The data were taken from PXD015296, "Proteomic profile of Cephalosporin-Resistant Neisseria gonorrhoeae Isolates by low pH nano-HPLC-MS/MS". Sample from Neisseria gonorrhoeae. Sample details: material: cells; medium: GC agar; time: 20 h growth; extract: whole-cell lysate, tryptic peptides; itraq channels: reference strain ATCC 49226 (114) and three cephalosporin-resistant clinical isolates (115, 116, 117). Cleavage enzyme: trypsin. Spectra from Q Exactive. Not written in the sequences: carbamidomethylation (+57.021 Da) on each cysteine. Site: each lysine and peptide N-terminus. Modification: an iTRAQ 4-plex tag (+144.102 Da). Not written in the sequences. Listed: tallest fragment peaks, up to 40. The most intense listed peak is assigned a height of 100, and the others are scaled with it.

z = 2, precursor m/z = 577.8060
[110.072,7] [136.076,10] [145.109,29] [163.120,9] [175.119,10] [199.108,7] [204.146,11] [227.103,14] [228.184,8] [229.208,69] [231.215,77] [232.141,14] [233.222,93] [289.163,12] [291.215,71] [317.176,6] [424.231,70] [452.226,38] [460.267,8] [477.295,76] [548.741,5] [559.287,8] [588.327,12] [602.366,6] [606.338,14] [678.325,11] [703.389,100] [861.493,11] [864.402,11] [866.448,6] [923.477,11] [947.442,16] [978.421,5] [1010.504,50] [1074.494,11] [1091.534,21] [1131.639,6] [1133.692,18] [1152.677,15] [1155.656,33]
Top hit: SGYPEWK (99%)
Elemental formula: C49[13C]6H79N11[15N]2O14
Monoisotopic mass: 1153.6011 Da
Mass error: -3.2 ppm
Share of listed intensity explained: 52%
Backbone bonds with an ion: 6 of 6
Order not fixed by the main ion series: none
Marked peaks: 291.215 (y1 +K); 477.295 (y2 +W); 606.338 (y3 +E); 703.389 (y4 +P); 866.448 (y5 +Y); 923.477 (y6 +G); 232.141 (b1 +S); 289.163 (b2 +G); 452.226 (b3 +Y); 678.325 (b5 +PE); 864.402 (b6 +W); 460.267 (y2-NH3); 588.327 (y3-H2O); 204.146 (a1); 424.231 (a3); 199.108 (internal-PE-CO); 227.103 (internal-PE); 136.076 (imm. Y); 145.109 (cleaved tag)